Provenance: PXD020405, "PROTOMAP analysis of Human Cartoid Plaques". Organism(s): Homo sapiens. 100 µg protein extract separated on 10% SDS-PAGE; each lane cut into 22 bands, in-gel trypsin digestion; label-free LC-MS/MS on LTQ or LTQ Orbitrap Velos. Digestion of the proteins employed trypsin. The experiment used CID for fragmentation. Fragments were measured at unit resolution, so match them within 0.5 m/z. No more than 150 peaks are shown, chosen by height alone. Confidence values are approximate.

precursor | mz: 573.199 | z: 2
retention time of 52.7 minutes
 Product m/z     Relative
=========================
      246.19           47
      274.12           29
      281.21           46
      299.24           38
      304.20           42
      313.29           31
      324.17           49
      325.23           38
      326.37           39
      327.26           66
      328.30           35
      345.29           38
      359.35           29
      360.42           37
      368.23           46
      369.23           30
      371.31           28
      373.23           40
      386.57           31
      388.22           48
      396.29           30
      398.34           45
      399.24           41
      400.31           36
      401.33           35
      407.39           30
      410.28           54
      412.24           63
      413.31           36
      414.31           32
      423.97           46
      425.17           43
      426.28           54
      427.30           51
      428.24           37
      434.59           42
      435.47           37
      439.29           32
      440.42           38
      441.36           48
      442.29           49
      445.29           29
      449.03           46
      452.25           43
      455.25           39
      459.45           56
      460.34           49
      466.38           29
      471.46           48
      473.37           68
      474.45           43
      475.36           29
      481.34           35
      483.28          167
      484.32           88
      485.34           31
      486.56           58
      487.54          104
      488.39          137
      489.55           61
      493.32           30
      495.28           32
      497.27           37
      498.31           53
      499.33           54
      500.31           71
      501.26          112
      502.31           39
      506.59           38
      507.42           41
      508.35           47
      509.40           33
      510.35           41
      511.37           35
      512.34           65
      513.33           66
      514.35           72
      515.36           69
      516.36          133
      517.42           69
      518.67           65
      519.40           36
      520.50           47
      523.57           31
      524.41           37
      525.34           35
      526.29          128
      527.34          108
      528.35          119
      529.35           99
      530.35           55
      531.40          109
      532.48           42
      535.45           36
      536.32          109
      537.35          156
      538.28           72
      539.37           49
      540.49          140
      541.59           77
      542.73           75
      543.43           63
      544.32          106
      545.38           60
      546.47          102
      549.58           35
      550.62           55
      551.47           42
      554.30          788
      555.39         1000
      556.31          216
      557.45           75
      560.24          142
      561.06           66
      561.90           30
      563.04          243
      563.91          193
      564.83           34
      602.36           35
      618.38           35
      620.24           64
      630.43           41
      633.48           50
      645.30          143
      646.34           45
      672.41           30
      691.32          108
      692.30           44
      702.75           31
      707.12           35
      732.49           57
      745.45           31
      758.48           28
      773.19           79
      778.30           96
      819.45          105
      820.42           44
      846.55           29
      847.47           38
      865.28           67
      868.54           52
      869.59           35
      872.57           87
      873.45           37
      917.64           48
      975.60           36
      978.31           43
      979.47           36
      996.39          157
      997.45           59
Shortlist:
1. ADGESC[+57.0215]SASMM: 0.70
Neutral mass: 1144.383 Da
Fragment matches:
526.29 → y5
373.23 → b4
620.24 → b6
778.30 → b8
865.28 → b9
996.39 → b10
997.45 → b10 isotope